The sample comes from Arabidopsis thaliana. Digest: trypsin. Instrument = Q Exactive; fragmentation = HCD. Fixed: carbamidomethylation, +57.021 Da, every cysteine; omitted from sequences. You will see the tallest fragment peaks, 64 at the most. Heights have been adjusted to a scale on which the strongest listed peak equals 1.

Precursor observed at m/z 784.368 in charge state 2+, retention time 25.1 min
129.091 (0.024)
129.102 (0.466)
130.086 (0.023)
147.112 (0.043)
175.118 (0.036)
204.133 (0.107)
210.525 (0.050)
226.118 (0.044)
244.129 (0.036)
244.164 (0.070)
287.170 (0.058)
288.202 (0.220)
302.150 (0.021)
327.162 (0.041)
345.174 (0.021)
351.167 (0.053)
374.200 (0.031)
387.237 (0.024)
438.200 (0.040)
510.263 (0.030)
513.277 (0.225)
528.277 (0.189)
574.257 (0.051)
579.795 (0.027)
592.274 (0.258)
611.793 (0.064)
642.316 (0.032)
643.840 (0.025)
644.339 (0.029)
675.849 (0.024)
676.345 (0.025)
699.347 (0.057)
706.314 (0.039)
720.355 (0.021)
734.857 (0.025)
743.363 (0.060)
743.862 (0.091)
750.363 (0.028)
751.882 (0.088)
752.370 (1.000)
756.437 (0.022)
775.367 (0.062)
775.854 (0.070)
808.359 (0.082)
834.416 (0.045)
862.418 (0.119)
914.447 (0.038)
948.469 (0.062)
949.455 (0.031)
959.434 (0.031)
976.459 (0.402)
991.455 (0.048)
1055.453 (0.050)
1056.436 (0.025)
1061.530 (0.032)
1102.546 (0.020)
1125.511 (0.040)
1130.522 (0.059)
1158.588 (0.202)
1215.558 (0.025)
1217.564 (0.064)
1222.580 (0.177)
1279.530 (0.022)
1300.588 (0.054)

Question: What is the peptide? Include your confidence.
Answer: RLQDWYNPGSM[Oxidation]GK
How sure: 99%

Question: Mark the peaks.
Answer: 129.102: y1-H2O, 130.086: y1-NH3, 147.112: y1, 204.133: y2, 287.170: y3-CH4SO, 351.167: y3, 374.200: y4-CH4SO, 438.200: y4, 513.277: b4, 528.277: y6-CH4SO, 574.257: y6-H2O, 592.274: y6, 642.316: y7-CH4SO, 699.347: b5, 706.314: y7, 752.370: parent-CH4SO++, 775.367: parent-H2O++, 775.854: parent-NH3++, 834.416: a6, 862.418: b6, 948.469: a7, 959.434: b7-NH3, 976.459: b7, 991.455: y9-CH4SO, 1055.453: y9, 1130.522: b9, 1217.564: b10